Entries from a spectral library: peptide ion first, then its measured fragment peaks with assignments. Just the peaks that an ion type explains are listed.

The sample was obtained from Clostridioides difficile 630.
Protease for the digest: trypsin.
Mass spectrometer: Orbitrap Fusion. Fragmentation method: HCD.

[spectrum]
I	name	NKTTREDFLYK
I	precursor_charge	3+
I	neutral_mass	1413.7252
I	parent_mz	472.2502
mz	I	ion
147.113	999	y1
226.118	265	b2-17
243.145	89	b2
292.165	119	y2-18
310.176	844	y2
414.696	233	b7-17^2
423.209	201	b7^2
434.237	100	y10^3
466.575	91	parent-17^3
496.744	133	b8^2
536.278	148	y8^2
570.326	195	y4
586.802	675	y9^2
650.853	122	y10^2
651.354	123	y10^2+i
685.354	193	y5
845.411	209	b7
992.485	281	b8
1105.565	141	b9
Reliability: near certain, 99%

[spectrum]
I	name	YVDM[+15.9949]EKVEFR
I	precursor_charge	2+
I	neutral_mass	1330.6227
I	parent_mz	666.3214
mz	I	ion
175.119	296	y1
235.144	999	a2
263.141	126	b2
322.187	451	y2
378.166	266	b3
451.227	185	y3
503.253	355	y8-64^2
535.254	217	y8^2
550.300	422	y4
678.394	304	y5
807.442	313	y6
890.468	226	y7-64
1005.500	700	y8-64
1069.486	242	y8
Reliability: near certain, 99%